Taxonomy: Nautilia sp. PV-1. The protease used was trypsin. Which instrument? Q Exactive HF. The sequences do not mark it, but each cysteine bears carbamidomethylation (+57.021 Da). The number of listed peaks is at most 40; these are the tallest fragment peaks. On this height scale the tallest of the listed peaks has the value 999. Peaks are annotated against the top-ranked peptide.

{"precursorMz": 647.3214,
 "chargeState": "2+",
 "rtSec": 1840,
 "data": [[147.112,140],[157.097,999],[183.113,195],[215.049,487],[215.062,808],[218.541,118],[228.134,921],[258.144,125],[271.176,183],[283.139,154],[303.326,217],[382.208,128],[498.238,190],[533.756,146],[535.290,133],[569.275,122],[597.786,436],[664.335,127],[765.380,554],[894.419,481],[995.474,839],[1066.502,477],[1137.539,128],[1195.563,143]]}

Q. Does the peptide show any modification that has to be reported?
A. No reportable modification.

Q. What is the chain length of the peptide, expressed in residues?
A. Residue count: 12.

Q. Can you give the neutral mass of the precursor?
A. Neutral mass: 1292.628 Da; formula: (m/z − 1.00728) × 2.

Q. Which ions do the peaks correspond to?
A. y1 +K (147.112); y4 +MKE (535.290); y5 +E (664.335); y6 +T (765.380); y7 +E (894.419); y8 +T (995.474); y8^2 (498.238); y9 +A (1066.502); y9^2 (533.756); y10 +A (1137.539); y10^2 (569.275); y11^2 +G (597.786); b2 +VG (157.097); b3 +A (228.134); y2-18 (258.144); b5-18 (382.208)

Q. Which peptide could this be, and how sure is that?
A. VGAATETEMKEK, firm